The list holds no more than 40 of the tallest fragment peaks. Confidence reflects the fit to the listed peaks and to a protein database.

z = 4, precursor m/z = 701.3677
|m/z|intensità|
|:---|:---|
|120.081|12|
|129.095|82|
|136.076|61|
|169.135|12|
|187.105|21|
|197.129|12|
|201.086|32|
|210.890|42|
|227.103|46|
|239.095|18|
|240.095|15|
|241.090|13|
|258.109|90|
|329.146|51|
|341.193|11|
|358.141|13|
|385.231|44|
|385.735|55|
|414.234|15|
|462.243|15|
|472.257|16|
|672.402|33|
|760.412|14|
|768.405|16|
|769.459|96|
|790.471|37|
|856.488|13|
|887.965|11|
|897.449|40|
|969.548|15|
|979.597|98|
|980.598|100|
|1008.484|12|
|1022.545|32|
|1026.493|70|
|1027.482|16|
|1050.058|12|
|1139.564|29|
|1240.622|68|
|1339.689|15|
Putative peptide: AGEAIVYPAHGVGQIVTIEEQEVAGHK
Confidence in the match: highly likely, 90%
Next best: n/a
Precursor mass error: +2.5 ppm | Intensity explained: 35% | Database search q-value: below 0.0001 | Source protein: Hypothetical transcriptional regulator (BruAb1_1750, Q57BB6) | Location: 20-46 | Species: Brucella abortus | Order taken from the database: A1-E3, I5-Y7, P8-I15, Q21-A24, G25-K27
Assignments: 341.19: y3, 768.41: y7, 897.45: y8, 1026.49: y9, 1139.56: y10, 1240.62: y11, 1339.69: y12, 1050.06: y20²⁺, 258.11: b3, 329.15: b4, 1008.48: y9-H2O, 240.10: b3-H2O, 136.08: Imm-Y

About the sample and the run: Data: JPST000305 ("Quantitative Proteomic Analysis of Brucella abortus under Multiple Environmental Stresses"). The biological material was derived from Brucella abortus. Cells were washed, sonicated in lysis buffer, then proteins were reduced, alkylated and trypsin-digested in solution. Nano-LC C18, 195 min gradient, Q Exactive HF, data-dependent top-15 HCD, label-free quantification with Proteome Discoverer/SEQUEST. Experimental condition: strain: 104-M; material: cells. Enzymatic digestion was performed using trypsin.